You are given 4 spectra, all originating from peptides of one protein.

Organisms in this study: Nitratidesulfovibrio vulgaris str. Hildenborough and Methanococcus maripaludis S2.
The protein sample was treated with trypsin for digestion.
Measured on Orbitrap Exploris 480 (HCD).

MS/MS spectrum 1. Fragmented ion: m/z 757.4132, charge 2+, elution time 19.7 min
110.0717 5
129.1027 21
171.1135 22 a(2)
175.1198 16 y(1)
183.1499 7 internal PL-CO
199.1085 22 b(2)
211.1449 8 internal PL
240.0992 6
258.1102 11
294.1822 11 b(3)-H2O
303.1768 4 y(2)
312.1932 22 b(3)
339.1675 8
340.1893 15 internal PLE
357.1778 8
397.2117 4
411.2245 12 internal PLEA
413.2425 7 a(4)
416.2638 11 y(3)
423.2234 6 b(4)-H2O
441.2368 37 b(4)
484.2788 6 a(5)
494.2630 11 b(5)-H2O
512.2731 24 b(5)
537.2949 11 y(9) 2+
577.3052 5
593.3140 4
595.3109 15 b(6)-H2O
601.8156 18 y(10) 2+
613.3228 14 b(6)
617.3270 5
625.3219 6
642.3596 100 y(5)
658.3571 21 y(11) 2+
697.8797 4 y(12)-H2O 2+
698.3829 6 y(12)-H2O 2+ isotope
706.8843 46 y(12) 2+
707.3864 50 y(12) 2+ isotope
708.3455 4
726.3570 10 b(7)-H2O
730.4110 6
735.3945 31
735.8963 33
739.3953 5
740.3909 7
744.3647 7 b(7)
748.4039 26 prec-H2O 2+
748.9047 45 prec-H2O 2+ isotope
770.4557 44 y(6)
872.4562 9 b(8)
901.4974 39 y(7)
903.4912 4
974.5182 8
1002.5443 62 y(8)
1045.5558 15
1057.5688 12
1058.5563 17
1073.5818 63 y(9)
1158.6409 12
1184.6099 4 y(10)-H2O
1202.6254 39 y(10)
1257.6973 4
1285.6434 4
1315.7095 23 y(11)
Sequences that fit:
- TPLEATMKPELQR - almost certain

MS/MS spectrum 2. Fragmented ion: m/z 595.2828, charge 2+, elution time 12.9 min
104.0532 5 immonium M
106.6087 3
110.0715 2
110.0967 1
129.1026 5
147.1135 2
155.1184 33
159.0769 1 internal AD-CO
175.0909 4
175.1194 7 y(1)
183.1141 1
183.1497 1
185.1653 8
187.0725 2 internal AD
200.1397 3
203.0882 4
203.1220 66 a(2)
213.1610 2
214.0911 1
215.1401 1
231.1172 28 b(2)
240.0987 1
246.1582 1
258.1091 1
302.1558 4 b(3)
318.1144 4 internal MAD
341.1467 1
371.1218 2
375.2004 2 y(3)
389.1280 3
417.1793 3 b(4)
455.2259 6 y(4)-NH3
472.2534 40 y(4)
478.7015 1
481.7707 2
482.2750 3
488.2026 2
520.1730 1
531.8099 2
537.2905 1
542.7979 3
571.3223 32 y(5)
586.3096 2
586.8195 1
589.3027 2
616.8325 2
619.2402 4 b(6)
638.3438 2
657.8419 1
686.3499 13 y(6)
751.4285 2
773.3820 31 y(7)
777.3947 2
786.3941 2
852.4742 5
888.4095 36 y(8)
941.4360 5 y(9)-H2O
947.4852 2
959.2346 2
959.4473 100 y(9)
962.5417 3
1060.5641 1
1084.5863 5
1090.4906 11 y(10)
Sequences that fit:
- VMADSDVPAER - almost certain

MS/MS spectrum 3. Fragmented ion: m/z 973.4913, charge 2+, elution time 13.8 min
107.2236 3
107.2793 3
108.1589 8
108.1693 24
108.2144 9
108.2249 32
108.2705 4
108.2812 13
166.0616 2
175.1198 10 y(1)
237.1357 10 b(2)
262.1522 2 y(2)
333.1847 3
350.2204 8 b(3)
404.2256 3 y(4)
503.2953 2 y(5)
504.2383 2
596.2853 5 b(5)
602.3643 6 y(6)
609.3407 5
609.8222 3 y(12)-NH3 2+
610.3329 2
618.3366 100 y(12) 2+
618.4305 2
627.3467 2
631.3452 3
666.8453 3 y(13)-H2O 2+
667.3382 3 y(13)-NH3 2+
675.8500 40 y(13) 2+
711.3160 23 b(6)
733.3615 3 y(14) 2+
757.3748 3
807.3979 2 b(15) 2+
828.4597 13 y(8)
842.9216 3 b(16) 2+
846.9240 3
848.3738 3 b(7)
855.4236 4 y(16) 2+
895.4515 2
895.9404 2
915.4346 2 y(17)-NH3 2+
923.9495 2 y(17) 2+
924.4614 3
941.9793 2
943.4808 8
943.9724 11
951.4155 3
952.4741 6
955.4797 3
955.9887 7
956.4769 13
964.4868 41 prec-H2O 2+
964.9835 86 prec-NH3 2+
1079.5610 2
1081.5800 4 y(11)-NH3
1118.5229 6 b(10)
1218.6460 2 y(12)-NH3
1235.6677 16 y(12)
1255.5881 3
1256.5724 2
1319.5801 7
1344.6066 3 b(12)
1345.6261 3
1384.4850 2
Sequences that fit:
- VHLMDDHGGRPEVVAASR - almost certain

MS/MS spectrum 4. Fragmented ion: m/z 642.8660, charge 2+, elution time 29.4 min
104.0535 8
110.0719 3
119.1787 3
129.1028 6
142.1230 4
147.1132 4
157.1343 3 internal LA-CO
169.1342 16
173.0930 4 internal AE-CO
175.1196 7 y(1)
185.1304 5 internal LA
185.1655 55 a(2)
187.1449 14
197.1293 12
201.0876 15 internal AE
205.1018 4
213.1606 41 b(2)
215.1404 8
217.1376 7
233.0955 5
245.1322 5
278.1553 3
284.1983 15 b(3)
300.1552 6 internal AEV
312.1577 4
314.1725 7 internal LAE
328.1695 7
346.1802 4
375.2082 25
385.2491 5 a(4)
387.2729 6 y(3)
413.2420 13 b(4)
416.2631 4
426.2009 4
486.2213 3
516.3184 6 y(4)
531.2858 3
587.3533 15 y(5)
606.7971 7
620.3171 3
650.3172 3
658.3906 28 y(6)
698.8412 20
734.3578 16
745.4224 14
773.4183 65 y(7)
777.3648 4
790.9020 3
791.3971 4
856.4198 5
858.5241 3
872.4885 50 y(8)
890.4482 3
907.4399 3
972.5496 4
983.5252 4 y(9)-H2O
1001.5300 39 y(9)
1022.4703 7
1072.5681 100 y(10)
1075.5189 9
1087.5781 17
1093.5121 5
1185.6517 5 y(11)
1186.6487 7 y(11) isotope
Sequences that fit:
- VLAEVDAAEVLR - almost certain
Further peaks fit a co-eluting peptide: ITMIAPSHGQIWTDPMK (3+, m/z 642.66): y(1) 147.1132, b(2) 215.1404, y(2) 278.1553, b(3) 346.1802, y(3) 375.2082, y(6) 777.3648, y(7) 890.4482

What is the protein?
histidine kinase (DVU_0013, Q72G47, Nitratidesulfovibrio vulgaris).

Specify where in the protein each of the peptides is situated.
VMADSDVPAER (93-103), VHLMDDHGGRPEVVAASR (104-121), TPLEATMKPELQR (298-310), VLAEVDAAEVLR (439-450).

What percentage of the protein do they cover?
The peptides include 54 of the 602 residues of the protein (9%).